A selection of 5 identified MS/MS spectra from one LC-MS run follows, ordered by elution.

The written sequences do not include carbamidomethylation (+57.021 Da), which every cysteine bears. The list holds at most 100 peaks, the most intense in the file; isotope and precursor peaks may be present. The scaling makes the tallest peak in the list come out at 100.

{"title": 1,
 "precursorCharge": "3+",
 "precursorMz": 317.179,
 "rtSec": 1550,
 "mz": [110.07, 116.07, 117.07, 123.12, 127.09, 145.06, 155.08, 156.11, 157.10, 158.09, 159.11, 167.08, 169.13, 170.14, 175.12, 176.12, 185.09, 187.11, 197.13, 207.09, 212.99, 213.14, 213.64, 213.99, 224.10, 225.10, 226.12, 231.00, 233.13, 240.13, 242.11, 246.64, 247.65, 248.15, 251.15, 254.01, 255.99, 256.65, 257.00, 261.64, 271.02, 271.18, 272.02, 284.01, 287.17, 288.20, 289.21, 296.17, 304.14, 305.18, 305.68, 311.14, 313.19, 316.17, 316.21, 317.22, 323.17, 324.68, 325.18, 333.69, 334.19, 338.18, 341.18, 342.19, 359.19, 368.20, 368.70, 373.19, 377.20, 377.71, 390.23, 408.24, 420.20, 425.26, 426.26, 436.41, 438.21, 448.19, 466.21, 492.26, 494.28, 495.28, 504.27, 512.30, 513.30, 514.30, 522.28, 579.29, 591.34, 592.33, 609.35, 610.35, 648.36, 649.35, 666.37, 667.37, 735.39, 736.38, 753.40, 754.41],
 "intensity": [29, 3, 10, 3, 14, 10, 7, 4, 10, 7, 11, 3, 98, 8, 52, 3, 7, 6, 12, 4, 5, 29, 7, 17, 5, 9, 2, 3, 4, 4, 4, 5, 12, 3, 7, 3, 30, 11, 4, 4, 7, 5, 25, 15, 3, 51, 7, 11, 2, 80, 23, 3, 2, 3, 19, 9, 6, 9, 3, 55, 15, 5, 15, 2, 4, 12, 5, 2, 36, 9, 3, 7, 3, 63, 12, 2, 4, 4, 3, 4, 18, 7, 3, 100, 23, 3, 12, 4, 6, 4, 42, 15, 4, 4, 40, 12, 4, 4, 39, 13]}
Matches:
* PVSGPSHLR, probability 0.99
Chemical formula: C41H68N14O12
Monoisotopic mass: 948.5141 Da
Bonds covered: 7 of 8
Organism: Homo sapiens
Order taken from the database: P1-V2
Marked peaks: 175.12 (y1+); 288.20 (y2+); 425.26 (y3+); 213.14 (y3++); 512.30 (y4+); 256.65 (y4++); 609.35 (y5+); 305.18 (y5++); 666.37 (y6+); 333.69 (y6++); 753.40 (y7+); 377.20 (y7++); 197.13 (b2+); 341.18 (b4+); 158.09 (y1-NH3+); 271.18 (y2-NH3+); 408.24 (y3-NH3+); 494.28 (y4-H2O+); 247.65 (y4-H2O++); 591.34 (y5-H2O+); 296.17 (y5-H2O++); 648.36 (y6-H2O+); 649.35 (y6-NH3+); 324.68 (y6-H2O++); 735.39 (y7-H2O+); 368.20 (y7-H2O++); 323.17 (b4-H2O+); 169.13 (a2+); 313.19 (a4+); 117.07 (SG-CO internal); 127.09 (GP-CO internal); 145.06 (SG internal); 155.08 (GP internal); 157.10 (PS-CO internal); 159.11 (VS-CO internal); 167.08 (PS-H2O internal); 185.09 (PS internal); 187.11 (VS internal); 207.09 (SH-H2O internal); 224.10 (SGP-H2O internal); 225.10 (SH internal); 242.11 (SGP internal); 251.15 (HL internal); 338.18 (SHL internal); 110.07 (H immonium); 170.14 (a2+ isotope); 176.12 (y1+ isotope); 213.64 (y3++ isotope); 248.15 (y4-H2O++ isotope); 289.21 (y2+ isotope); 305.68 (y5++ isotope); 325.18 (y6-H2O++ isotope); 334.19 (y6++ isotope); 342.19 (b4+ isotope); 368.70 (y7-H2O++ isotope); 377.71 (y7++ isotope); 426.26 (y3+ isotope); 513.30 (y4+ isotope); 514.30 (y4+ 2nd isotope); 610.35 (y5+ isotope); 667.37 (y6+ isotope); 754.41 (y7+ isotope)

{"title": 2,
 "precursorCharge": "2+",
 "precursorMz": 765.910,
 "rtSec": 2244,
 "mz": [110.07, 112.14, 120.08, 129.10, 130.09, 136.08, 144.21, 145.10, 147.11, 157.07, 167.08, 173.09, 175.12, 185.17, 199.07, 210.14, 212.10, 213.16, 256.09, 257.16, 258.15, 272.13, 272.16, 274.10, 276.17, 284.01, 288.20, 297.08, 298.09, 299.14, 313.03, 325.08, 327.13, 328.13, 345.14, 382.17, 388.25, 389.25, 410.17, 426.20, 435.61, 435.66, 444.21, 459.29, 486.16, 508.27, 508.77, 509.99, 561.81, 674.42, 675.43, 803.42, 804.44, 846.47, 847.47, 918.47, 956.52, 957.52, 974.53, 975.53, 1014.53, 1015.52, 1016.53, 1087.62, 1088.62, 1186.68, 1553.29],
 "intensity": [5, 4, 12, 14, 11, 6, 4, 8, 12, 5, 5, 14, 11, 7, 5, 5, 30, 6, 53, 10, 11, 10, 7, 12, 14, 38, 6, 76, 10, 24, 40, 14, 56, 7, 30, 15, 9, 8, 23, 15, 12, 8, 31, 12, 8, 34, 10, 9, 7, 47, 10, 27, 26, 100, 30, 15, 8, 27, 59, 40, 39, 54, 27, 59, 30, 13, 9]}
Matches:
* GDTAVIQGDTALITR, probability 0.99
Chemical formula: C64H111N19O24
Monoisotopic mass: 1529.8049 Da
Bonds covered: 9 of 14
Organism: Homo sapiens
Order taken from the database: G1-T3, G8-D9, T10-L12
Marked peaks: 175.12 (y1+); 276.17 (y2+); 389.25 (y3+); 674.42 (y6+); 846.47 (y8+); 974.53 (y9+); 1087.62 (y10+); 1186.68 (y11+); 274.10 (b3+); 345.14 (b4+); 444.21 (b5+); 956.52 (y9-H2O+); 957.52 (y9-NH3+); 256.09 (b3-H2O+); 327.13 (b4-H2O+); 426.20 (b5-H2O+); 145.10 (TA-CO internal); 173.09 (TA internal); 185.17 (VI-CO internal); 213.16 (VI internal); 272.16 (TAV internal); 328.13 (b4-H2O+ isotope); 675.43 (y6+ isotope); 847.47 (y8+ isotope); 975.53 (y9+ isotope); 1088.62 (y10+ isotope)

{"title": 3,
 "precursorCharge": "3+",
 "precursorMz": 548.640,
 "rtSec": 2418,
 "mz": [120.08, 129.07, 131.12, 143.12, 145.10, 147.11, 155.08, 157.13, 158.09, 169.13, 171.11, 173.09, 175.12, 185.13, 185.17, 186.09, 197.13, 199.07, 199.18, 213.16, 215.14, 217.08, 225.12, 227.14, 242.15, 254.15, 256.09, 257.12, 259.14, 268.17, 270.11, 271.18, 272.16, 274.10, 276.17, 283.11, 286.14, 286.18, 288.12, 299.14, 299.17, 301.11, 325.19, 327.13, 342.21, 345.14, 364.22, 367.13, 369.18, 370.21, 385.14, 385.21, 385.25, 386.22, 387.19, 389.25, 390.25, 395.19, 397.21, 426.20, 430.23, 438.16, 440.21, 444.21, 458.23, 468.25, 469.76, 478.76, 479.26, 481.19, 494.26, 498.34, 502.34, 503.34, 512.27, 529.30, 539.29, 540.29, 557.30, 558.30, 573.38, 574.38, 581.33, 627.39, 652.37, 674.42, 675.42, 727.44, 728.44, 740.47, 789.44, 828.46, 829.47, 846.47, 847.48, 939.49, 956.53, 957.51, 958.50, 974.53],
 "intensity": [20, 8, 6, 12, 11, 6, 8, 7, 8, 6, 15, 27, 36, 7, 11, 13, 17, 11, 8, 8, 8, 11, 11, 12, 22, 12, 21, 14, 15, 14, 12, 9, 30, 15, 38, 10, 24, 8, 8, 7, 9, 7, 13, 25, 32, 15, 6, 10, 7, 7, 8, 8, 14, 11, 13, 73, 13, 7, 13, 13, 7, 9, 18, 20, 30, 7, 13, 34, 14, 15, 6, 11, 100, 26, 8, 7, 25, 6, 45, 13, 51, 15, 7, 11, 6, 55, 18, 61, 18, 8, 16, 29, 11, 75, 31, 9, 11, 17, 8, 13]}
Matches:
* LGDTAVIQGDTALITR, probability 0.99
Chemical formula: C70H122N20O25
Monoisotopic mass: 1642.8890 Da
Bonds covered: 14 of 15
Organism: Homo sapiens
Order taken from the database: L1-G2
Marked peaks: 175.12 (y1+); 276.17 (y2+); 389.25 (y3+); 502.34 (y4+); 573.38 (y5+); 674.42 (y6+); 789.44 (y7+); 846.47 (y8+); 974.53 (y9+); 171.11 (b2+); 286.14 (b3+); 387.19 (b4+); 458.23 (b5+); 557.30 (b6+); 158.09 (y1-NH3+); 259.14 (y2-NH3+); 828.46 (y8-H2O+); 956.53 (y9-H2O+); 957.51 (y9-NH3+); 478.76 (y9-H2O++); 369.18 (b4-H2O+); 440.21 (b5-H2O+); 539.29 (b6-H2O+); 652.37 (b7-H2O+); 143.12 (a2+); 430.23 (a5+); 529.30 (a6+); 145.10 (TA-CO internal); 155.08 (TA-H2O internal); 157.13 (AL-CO internal); 173.09 (TA internal); 185.13 (AL internal); 185.17 (VI-CO internal); 186.09 (QG internal); 197.13 (IT-H2O internal); 199.07 (DT-H2O internal); 213.16 (VI internal); 215.14 (IT internal); 217.08 (DT internal); 242.15 (IQ internal); 254.15 (TAV-H2O internal); 256.09 (GDT-H2O internal); 268.17 (TAL-H2O internal); 270.11 (DTA-H2O internal); 272.16 (TAV internal); 274.10 (GDT internal); 286.18 (TAL internal); 288.12 (DTA internal); 299.17 (IQG internal); 301.11 (QGD internal); 345.14 (GDTA internal); 390.25 (y3+ isotope); 479.26 (y9-H2O++ isotope); 503.34 (y4+ isotope); 540.29 (b6-H2O+ isotope); 558.30 (b6+ isotope); 574.38 (y5+ isotope); 675.42 (y6+ isotope); 829.47 (y8-H2O+ isotope); 847.48 (y8+ isotope)

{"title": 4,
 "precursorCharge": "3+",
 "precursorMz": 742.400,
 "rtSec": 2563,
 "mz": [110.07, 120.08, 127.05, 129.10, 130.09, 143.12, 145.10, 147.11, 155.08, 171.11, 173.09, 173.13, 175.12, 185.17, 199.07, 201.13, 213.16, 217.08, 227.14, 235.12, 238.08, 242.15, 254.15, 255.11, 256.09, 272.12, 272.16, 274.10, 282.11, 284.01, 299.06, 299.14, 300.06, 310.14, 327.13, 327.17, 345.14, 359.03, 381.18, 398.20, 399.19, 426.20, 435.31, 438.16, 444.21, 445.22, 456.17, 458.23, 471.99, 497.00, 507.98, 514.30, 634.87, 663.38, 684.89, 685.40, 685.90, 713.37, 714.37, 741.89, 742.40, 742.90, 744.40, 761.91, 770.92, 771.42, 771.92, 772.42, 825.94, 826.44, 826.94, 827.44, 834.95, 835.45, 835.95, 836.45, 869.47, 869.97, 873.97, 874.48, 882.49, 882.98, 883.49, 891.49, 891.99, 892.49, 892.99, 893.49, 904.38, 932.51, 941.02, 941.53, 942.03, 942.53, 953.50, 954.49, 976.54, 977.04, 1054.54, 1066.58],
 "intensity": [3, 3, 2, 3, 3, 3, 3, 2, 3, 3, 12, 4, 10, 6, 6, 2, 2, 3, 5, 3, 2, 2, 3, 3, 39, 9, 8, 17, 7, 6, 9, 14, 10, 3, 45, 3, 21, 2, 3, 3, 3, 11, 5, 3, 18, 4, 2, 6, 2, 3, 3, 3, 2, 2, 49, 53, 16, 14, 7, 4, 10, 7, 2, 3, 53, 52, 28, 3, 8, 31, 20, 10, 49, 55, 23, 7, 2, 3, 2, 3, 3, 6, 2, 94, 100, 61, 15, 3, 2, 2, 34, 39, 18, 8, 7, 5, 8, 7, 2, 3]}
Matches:
* GDTAVIQGDTALITRPWSPAR, probability 0.99
Chemical formula: C97H157N29O31
Monoisotopic mass: 2224.1600 Da
Bonds covered: 9 of 20
Organism: Homo sapiens
Order taken from the database: G1-T3, G8-D9, T10-T14, P16-A20
Marked peaks: 175.12 (y1+); 713.37 (y6+); 869.47 (y7+); 684.89 (y12++); 770.92 (y14++); 834.95 (y15++); 891.49 (y16++); 941.02 (y17++); 976.54 (y18++); 274.10 (b3+); 345.14 (b4+); 444.21 (b5+); 953.50 (y8-NH3+); 1066.58 (y9-NH3+); 761.91 (y14-H2O++); 825.94 (y15-H2O++); 826.44 (y15-NH3++); 882.49 (y16-H2O++); 882.98 (y16-NH3++); 932.51 (y17-NH3++); 256.09 (b3-H2O+); 327.13 (b4-H2O+); 426.20 (b5-H2O+); 143.12 (AV-CO internal); 145.10 (TA-CO internal); 155.08 (TA-H2O internal); 171.11 (AV internal); 173.09 (TA internal); 185.17 (VI-CO internal); 199.07 (DT-H2O internal); 213.16 (VI internal); 217.08 (DT internal); 242.15 (IQ internal); 254.15 (TAV-H2O internal); 272.16 (TAV internal); 445.22 (b5+ isotope); 685.40 (y12++ isotope); 685.90 (y12++ 2nd isotope); 714.37 (y6+ isotope); 771.42 (y14++ isotope); 771.92 (y14++ 2nd isotope); 772.42 (y14++ 3rd isotope); 826.94 (y15-NH3++ isotope); 835.45 (y15++ isotope); 835.95 (y15++ 2nd isotope); 836.45 (y15++ 3rd isotope); 883.49 (y16-NH3++ isotope); 891.99 (y16++ isotope); 892.49 (y16++ 2nd isotope); 892.99 (y16++ 3rd isotope); 941.53 (y17++ isotope); 942.03 (y17++ 2nd isotope); 942.53 (y17++ 3rd isotope); 977.04 (y18++ isotope)

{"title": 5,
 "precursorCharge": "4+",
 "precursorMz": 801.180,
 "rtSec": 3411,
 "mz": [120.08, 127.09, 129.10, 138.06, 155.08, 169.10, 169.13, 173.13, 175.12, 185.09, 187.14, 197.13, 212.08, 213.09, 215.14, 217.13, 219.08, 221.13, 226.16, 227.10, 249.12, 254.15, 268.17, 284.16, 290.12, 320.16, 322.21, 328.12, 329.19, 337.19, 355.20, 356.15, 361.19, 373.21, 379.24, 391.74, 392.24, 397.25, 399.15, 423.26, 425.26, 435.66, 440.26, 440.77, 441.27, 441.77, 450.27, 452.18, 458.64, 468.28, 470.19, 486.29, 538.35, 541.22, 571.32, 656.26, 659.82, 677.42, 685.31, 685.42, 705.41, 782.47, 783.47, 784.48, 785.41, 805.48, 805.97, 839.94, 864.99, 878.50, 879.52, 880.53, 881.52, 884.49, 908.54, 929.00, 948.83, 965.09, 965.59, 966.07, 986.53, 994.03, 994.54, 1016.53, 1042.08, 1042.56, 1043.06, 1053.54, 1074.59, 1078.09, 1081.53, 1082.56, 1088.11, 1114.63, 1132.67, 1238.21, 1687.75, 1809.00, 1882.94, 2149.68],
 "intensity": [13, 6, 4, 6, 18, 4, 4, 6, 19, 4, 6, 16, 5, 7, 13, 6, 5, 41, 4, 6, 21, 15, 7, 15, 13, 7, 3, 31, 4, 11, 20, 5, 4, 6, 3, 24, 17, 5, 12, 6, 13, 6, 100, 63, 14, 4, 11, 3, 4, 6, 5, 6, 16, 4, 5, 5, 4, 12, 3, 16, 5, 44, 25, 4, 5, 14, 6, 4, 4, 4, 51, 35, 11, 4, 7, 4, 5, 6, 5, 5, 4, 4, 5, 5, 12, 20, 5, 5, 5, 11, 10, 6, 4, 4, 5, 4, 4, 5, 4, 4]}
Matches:
* (+43.01)-SLTLPDDAAADCLFLRPGLPGVPPFLLHR, probability 0.90
Chemical formula: C146H229N39O40S
Monoisotopic mass: 3200.6805 Da
Bonds covered: 9 of 28
Organism: Homo sapiens
Order taken from the database: S1-C12, F14-L19, P20-V22, L27-H28
Marked peaks: 175.12 (y1+); 425.26 (y3+); 538.35 (y4+); 685.42 (y5+); 782.47 (y6+); 391.74 (y6++); 879.52 (y7+); 440.26 (y7++); 1132.67 (y10+); 908.54 (y16++); 965.09 (y17++); 254.15 (PGV internal); 268.17 (PGL internal); 328.12 (PDD internal); 399.15 (PDDA internal); 470.19 (PDDAA internal); 541.22 (PDDAAA internal); 705.41 (PPFLLH internal); 120.08 (F immonium); 392.24 (y6++ isotope); 440.77 (y7++ isotope); 441.27 (y7++ 2nd isotope); 441.77 (y7++ 3rd isotope); 783.47 (y6+ isotope); 784.48 (y6+ 2nd isotope); 880.53 (y7+ isotope); 965.59 (y17++ isotope)

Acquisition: Material from Homo sapiens was analysed. MS2 fragmentation method: HCD.